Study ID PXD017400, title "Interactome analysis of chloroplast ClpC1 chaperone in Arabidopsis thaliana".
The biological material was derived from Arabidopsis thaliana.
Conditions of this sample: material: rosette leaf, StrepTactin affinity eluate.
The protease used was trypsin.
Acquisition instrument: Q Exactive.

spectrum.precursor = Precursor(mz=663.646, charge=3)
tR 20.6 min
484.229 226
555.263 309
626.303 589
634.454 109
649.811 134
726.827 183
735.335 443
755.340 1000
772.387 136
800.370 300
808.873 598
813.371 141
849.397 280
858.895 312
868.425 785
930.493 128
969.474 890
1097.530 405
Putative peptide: C(cam)IVFGNSNQTIEAAHDGR
How sure: confident, 99%
Formula: C82H129N27O29S
Calculated mass: 1987.9170 Da
Bonds covered: 10 of 17
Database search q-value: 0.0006
Observed mass: 1987.916 Da
Peak annotations:
  484.229 y4
  555.263 y5
  626.303 y6
  649.811 y12++
  726.827 y14-NH3++
  735.335 y14++
  755.340 y7
  800.370 y15-NH3++
  808.873 y15++
  813.371 b15-NH3++
  849.397 y16-H2O++
  868.425 y8
  969.474 y9
  1097.530 y10